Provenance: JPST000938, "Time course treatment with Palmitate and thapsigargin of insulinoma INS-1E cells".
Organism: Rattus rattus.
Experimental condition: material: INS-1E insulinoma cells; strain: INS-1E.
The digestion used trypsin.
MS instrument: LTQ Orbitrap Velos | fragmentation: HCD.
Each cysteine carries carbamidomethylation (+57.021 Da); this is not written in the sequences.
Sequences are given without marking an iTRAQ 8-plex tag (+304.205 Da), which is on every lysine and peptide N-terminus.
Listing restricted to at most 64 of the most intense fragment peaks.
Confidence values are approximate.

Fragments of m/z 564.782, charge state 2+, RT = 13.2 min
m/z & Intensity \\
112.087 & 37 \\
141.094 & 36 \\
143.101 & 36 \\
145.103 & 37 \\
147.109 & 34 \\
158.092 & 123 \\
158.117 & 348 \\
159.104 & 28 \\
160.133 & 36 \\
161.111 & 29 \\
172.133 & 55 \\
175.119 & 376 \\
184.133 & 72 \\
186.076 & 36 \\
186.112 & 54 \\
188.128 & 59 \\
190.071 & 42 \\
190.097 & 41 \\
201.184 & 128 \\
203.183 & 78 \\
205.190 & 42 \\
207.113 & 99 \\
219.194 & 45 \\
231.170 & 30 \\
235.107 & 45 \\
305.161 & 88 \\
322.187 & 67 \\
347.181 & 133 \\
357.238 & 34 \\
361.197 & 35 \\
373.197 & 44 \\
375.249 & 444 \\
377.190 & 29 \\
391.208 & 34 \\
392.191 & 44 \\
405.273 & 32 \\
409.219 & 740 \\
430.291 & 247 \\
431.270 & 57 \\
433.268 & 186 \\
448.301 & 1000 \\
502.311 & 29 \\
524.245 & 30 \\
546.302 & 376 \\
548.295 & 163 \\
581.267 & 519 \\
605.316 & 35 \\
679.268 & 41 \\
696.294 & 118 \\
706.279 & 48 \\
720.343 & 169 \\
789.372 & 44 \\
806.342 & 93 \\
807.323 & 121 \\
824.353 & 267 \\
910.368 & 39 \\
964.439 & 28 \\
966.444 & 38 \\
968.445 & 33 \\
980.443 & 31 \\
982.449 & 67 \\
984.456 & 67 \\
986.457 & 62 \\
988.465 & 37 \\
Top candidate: QDGDSFR
Certainty: 99%
Modifications: only the fixed ones
Chemical formula: C40[13C]7H73N14[15N]O17
Monoisotopic mass: 1127.5514 Da
Bonds covered: 6 of 6
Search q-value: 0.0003
Residues the ladder does not order: none
Fragment assignments: y1 (175.12) | y2 (322.19) | y3 (409.22) | y4 (524.25) | y5 (581.27) | y6 (696.29) | b1 (433.27) | b2 (548.30) | b3 (605.32) | b4 (720.34) | y1-NH3 (158.09) | y2-NH3 (305.16) | y3-H2O (391.21) | y3-NH3 (392.19) | y6-NH3 (679.27) | b5-H2O (789.37) | a1 (405.27) | immonium R-NH3 (112.09)